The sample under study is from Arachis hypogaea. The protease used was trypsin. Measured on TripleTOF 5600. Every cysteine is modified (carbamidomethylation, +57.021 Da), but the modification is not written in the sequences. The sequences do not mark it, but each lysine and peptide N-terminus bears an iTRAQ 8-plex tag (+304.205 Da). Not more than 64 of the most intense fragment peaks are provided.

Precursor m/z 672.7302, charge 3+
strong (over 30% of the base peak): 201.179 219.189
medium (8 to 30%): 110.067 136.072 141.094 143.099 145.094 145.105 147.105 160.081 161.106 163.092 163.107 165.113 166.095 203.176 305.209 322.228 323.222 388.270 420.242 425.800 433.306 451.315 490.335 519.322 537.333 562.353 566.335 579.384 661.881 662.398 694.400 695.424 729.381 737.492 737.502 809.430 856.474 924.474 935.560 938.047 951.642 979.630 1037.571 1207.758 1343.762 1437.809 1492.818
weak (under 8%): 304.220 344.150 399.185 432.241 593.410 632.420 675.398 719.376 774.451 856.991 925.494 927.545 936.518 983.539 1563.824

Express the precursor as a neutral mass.
A neutral mass of 2015.169 Da follows from (m/z − 1.00728) × 3.

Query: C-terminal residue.
K (lysine).

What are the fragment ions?
y1: 451.315
y2: 579.384
y3: 694.400
y4: 809.430
y5: 924.474
b1: 737.502
b2++: 425.800
b3: 979.630
b5: 1207.758
b6++: 661.881
b7: 1437.809
y1-H2O: 433.306
y2-NH3: 562.353
a3: 951.642
intact tag: 305.209

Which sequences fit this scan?
  KLEIDDDQK (secure, 99%)